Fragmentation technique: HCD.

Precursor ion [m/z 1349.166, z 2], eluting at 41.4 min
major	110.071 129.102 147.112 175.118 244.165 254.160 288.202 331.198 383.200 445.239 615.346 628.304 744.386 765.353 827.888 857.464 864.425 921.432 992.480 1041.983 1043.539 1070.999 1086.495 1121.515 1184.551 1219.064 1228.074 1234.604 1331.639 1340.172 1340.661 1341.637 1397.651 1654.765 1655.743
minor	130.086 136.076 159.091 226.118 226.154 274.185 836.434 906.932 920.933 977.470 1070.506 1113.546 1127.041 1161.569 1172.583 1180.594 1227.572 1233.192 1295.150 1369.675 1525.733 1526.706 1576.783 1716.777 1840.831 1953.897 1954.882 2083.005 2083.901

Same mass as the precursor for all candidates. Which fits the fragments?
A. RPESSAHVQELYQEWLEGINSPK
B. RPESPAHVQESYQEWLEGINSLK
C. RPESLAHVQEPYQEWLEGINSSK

Option A.

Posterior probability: 99%
Explained peaks:
  147.112 y1
  244.165 y2
  331.198 y3
  445.239 y4
  615.346 y6
  744.386 y7
  857.464 y8
  1043.539 y9
  1172.583 y10
  1576.783 y13
  254.160 b2
  383.200 b3
  628.304 b6
  765.353 b7
  864.425 b8
  992.480 b9
  1121.515 b10
  1234.604 b11
  1397.651 b12
  1525.733 b13
  1654.765 b14
  827.888 b14++
  1840.831 b15
  920.933 b15++
  1953.897 b16
  977.470 b16++
  2083.005 b17
  1041.983 b17++
  1070.506 b18++
  1127.041 b19++
  1227.572 b21++
  129.102 y1-H2O
  130.086 y1-NH3
  226.154 y2-H2O
  1219.064 b21-NH3++
  836.434 a8
  1369.675 a12
  1340.172 precursor-H2O++
  1340.661 precursor-NH3++
  110.071 imm. H
  136.076 imm. Y
  159.091 imm. W
  1070.999 b18++ isotope
  1228.074 b21++ isotope